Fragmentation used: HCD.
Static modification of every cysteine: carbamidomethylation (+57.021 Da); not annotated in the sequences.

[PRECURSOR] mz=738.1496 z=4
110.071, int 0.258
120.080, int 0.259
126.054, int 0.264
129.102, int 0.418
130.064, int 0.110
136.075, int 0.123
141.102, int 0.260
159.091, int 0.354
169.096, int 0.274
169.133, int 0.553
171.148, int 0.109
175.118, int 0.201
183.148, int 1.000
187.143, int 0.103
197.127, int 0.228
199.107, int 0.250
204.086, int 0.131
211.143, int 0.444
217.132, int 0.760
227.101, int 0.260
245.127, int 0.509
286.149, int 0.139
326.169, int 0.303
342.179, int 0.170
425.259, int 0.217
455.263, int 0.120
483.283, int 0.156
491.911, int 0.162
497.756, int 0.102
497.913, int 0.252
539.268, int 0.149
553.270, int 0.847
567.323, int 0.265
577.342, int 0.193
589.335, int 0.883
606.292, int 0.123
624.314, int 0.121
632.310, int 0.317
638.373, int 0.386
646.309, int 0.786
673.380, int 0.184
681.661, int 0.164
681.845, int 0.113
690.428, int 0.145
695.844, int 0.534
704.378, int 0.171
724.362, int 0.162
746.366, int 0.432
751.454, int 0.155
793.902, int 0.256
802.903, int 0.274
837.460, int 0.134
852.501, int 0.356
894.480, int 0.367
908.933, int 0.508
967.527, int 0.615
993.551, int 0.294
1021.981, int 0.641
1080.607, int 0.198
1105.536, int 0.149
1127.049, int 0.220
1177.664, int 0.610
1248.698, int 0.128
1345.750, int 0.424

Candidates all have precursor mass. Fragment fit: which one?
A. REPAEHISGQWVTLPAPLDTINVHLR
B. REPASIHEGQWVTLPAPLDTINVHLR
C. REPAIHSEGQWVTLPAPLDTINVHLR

C.

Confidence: confident
Fragment matches:
* 110.071 = imm. H
* 141.102 = internal-PA-CO
* 159.091 = imm. W
* 169.096 = internal-PA
* 175.118 = y1
* 183.148 = internal-LP-CO
* 199.107 = internal-EP-CO
* 211.143 = internal-LP
* 227.101 = internal-EP
* 286.149 = b2
* 326.169 = internal-PLD
* 425.259 = y3
* 497.913 = b13(3+)
* 553.270 = b10(2+)
* 567.323 = b5
* 589.335 = y10(2+)
* 638.373 = y5
* 646.309 = b11(2+)
* 673.380 = y12(2+)
* 695.844 = b12(2+)
* 704.378 = b6
* 746.366 = b13(2+)
* 751.454 = y6
* 793.902 = b14-H2O(2+)
* 802.903 = b14(2+)
* 852.501 = y7
* 967.527 = y8
* 1080.607 = y9
* 1105.536 = b10
* 1177.664 = y10
* 1248.698 = y11
* 1345.750 = y12